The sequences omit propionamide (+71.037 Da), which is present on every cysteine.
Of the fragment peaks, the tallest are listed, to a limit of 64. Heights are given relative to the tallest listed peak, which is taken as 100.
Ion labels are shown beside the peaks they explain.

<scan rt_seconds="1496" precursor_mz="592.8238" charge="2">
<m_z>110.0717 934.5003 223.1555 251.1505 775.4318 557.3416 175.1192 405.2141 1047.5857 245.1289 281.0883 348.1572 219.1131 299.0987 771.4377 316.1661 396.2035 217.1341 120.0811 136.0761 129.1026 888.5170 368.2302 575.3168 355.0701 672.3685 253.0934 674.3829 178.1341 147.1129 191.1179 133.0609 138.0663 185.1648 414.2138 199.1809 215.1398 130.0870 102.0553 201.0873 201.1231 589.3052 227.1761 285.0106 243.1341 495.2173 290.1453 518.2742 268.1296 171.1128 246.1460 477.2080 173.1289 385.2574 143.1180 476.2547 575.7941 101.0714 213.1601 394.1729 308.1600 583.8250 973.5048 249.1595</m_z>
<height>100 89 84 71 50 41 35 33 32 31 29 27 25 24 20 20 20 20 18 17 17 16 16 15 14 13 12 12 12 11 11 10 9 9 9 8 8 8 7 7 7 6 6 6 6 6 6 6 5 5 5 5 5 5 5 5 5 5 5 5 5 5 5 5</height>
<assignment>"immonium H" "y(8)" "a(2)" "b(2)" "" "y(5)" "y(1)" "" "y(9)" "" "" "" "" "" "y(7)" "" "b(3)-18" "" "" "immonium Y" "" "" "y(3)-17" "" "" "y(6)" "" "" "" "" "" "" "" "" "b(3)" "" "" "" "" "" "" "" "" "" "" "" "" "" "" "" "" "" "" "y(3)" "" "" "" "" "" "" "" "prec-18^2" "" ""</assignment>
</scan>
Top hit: HLYVDTAPIR
Chance of being right: 0.99
Next best: -
Modified residues: none; Elemental formula: C54H85N15O15; Error: -1.6 ppm; Explained intensity: 49%; Bonds covered: 7 of 9; Residues whose order the peaks leave open: T6-A7, P8-I9

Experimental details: The protein sample was treated with trypsin for digestion. Measured on Q Exactive.